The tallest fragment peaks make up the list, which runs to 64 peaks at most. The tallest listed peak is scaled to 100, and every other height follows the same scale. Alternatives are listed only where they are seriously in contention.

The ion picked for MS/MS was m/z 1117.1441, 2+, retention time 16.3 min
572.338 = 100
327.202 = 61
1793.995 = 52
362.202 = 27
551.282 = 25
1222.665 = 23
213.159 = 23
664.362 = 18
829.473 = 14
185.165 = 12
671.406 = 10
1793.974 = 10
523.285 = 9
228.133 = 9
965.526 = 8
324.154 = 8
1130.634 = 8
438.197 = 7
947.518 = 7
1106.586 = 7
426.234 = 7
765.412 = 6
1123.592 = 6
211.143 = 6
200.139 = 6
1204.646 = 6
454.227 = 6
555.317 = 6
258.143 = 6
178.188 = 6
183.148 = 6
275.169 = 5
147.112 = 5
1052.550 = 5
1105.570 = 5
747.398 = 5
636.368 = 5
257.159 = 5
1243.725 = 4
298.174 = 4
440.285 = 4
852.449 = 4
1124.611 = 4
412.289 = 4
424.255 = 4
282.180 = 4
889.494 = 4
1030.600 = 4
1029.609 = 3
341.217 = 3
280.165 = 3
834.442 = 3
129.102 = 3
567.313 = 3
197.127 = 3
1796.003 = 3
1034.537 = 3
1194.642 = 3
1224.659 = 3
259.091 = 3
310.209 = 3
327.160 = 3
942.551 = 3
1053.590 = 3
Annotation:
* 147.112 = y1 +K
* 275.169 = y2 +Q
* 362.202 = y3 +S
* 572.338 = y5 +PI
* 671.406 = y6 +V
* 829.473 = y8 +SA
* 942.551 = y9 +I
* 1130.634 = y11 +TS
* 1243.725 = y12 +I
* 1793.995 = y17
* 213.159 = b2 +VL
* 327.202 = b3 +N
* 440.285 = b4 +L
* 129.102 = y1-H2O
* 257.159 = y2-H2O
* 258.143 = y2-NH3
* 555.317 = y5-NH3
* 185.165 = a2
* 412.289 = a4
* 183.148 = int. LP-CO
* 197.127 = int. VP
* 200.139 = int. LN-CO
* 211.143 = int. LP
* 228.133 = int. LN
* 280.165 = int. PIS-H2O
* 298.174 = int. PIS
* 310.209 = int. VPI
* 324.154 = int. PPE
* 341.217 = int. LNL
* 426.234 = int. PISQ
* 438.197 = int. PPEN
* 454.227 = int. PENL
* 551.282 = int. PPENL
* 567.313 = int. PENLI
* 664.362 = int. PPENLI
Interpretation: VLNLPPENLITSISAVPISQK (0.99)
Formula: C101H173N25O31
Error: +0.3 ppm
Explained intensity: 75%
Observed mass: 2232.274 Da
Order not fixed by the main ion series: V1-L2, P5-L9, T11-S12, S14-A15, P17-I18

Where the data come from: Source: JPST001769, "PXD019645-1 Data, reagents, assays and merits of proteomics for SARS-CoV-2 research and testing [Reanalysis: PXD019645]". Proteolysis was carried out with trypsin. Instrument for these spectra: Orbitrap Fusion Lumos.